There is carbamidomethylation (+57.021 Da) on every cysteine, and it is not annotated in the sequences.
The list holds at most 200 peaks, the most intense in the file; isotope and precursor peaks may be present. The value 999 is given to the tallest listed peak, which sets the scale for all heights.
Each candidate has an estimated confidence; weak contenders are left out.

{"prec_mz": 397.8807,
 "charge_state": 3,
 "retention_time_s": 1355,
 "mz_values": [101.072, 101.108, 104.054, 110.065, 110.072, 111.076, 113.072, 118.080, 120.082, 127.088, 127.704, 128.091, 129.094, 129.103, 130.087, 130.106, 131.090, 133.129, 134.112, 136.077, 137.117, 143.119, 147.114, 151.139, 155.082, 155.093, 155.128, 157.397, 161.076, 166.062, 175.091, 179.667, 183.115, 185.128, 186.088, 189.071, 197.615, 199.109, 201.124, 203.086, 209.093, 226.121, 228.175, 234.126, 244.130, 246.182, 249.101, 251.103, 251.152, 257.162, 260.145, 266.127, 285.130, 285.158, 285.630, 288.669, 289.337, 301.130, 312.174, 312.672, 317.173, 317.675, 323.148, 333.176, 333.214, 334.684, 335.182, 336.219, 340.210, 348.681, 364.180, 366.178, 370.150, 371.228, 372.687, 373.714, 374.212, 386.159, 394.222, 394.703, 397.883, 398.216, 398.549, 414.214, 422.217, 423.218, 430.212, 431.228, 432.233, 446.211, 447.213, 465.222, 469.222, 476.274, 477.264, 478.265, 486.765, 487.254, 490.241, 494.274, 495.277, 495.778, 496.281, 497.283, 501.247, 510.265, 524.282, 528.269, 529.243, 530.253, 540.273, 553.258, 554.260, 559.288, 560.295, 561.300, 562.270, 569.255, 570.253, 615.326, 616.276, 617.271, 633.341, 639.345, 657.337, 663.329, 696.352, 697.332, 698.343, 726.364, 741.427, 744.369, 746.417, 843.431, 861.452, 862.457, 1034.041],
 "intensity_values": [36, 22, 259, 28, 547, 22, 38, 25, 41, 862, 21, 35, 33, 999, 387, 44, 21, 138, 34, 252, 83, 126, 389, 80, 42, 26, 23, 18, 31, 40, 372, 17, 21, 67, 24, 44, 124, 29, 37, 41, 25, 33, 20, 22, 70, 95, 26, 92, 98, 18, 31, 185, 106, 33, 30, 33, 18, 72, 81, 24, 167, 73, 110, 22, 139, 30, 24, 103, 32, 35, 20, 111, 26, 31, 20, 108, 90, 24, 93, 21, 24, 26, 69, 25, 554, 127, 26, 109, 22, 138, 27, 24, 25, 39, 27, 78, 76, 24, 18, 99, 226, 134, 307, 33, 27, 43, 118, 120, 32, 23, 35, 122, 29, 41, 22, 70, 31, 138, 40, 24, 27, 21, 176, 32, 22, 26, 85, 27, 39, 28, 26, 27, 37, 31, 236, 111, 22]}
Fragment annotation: 147.114 is y1 | 246.182 is y2 | 333.214 is y3 | 496.281 is y4 | 633.341 is y5 | 317.173 is y5^2 | 746.417 is y6 | 373.714 is y6^2 | 861.452 is y7 | 431.228 is y7^2 | 495.277 is y8^2 | 203.086 is b2 | 446.211 is b4 | 559.288 is b5 | 696.352 is b6 | 348.681 is b6^2 | 430.212 is b7^2 | 129.103 is y1-H2O | 130.087 is y1-NH3 | 478.265 is y4-H2O | 615.326 is y5-H2O | 843.431 is y7-H2O | 422.217 is y7-H2O^2 | 486.765 is y8-NH3^2 | 465.222 is b8-NH3^2 | 175.091 is a2 | 397.883 is precursor^3 | 244.130 is internal KD | 251.103 is internal YS | 251.152 is internal IH | 260.145 is internal MK | 301.130 is internal HY | 366.178 is internal DIH | 414.214 is internal IHY | 494.274 is internal KDIH | 501.247 is internal IHYS | 529.243 is internal DIHY | 101.108 is imm. K | 104.054 is imm. M | 110.072 is imm. H | 136.077 is imm. Y | 111.076 is imm. H 13C | 130.106 is y1-H2O 13C | 131.090 is y1-NH3 13C | 317.675 is y5^2 13C | 398.216 is precursor^3 13C | 447.213 is b4 13C | 495.778 is y8^2 13C | 497.283 is y4 13C | 560.295 is b5 13C | 862.457 is y7 13C
Top candidate: AMKDIHYSVK
Conf.: 99%
Alternative assignments: n/a
Modifications: none
Elemental formula: C53H86N14O15S
Intensity explained: 60%
Cleavages seen: 8 of 9
Organism: Homo sapiens
Residues the ladder does not order: A1-M2

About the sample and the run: Origin (species): Homo sapiens. The sample: extract: whole proteome; method: triplex SILAC (light/medium/heavy), basic reversed-phase fractionation, Q Exactive; silac mix: light DMSO, medium lenalidomide 1 uM, heavy lenalidomide 10 uM; fraction: 22. The protease here was trypsin. MS2 fragmentation method: HCD.